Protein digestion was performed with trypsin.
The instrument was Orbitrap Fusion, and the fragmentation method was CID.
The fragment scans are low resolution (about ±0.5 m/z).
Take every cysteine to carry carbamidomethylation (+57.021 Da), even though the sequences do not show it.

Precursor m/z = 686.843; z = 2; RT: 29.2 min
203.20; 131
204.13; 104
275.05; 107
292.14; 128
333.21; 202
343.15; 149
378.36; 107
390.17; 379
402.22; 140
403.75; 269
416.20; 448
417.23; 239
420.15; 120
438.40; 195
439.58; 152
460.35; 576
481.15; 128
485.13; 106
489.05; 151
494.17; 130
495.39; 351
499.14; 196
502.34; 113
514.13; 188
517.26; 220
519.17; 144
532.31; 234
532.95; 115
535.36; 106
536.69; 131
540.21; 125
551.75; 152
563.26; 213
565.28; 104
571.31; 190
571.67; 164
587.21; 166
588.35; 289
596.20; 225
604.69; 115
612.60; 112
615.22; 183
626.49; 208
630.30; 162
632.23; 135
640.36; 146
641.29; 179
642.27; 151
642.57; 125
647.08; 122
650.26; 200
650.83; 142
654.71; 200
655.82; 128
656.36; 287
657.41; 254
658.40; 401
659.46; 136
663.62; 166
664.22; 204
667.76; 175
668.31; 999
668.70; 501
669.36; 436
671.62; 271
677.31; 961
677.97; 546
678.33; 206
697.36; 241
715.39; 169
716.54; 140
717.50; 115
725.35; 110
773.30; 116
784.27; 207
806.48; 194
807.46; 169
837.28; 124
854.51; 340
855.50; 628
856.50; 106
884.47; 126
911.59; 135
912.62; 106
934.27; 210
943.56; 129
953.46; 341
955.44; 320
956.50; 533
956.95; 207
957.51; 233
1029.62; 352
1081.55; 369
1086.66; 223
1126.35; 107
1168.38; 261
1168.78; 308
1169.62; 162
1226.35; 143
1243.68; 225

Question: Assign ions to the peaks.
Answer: b2-NH3 at 275.05, b2 at 292.14, y3 at 390.17, b3-H2O at 402.22, b3 at 420.15, b4 at 519.17, y5-NH3 at 571.31, y5 at 588.35, b5-H2O at 630.30, precursor-H2O^2+ at 677.97, y6 at 725.35, y7 at 854.51, b7 at 884.47, y8 at 953.46, y9 at 1081.55

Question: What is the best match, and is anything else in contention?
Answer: YQQVEHVVNEK
Conf.: 99%

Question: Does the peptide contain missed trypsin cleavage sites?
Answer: Zero missed sites.

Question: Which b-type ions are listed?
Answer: b2, b3, b4 and b7.

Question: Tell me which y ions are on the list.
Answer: y3, y5, y6, y7, y8 and y9.